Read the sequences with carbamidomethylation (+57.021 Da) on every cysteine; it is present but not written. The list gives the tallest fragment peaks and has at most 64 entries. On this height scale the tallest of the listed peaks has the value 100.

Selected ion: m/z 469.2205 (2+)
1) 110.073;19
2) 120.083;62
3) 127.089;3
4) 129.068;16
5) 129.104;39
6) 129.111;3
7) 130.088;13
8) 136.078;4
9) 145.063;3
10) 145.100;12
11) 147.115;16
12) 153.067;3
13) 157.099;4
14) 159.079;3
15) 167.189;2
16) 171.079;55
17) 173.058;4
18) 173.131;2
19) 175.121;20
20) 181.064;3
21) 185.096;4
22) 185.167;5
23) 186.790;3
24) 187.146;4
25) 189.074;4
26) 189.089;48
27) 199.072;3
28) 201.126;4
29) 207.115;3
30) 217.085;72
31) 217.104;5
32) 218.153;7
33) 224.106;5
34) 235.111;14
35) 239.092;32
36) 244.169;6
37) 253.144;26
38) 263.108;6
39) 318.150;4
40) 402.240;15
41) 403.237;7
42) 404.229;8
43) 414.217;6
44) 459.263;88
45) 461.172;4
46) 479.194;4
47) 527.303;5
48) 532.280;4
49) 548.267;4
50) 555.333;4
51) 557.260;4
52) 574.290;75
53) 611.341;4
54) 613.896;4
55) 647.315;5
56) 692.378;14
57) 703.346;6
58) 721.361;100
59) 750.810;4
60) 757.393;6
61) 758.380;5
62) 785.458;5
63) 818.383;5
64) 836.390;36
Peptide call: TN(deam)FDGPSAK, 99%
Modified residues: deamidation on N2 | Monoisotopic mass: 936.4189 Da | Mass error: +8.1 ppm | Share of listed intensity explained: 66% | Backbone bonds with an ion: 7 of 8 | Protein: EKC/KEOPS complex subunit GON7 (GON7, Q9BXV9) | Protein positions: 86-94 | Precursor neutral mass: 936.426 Da | Stretches of unproven order: P6-S7
What each peak is:
120.083 imm F
129.104 y1-H2O
130.088 y1-NH3
145.063 internal-DG-CO
147.115 y1
157.099 internal-PS-CO
159.079 internal-SA
173.058 internal-DG
185.096 internal-PS
189.089 a2
199.072 b2-H2O
201.126 y2-NH3
217.085 b2
218.153 y2
235.111 internal-N(deam)F-CO
263.108 internal-N(deam)F
402.240 y4
459.263 y5
461.172 b4-H2O
557.260 y6-NH3
574.290 y6
703.346 y7-H2O
721.361 y7
818.383 y8-H2O
836.390 y8

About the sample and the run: Origin (species): Homo sapiens. Protease for the digest: trypsin. The spectra were recorded with HCD fragmentation.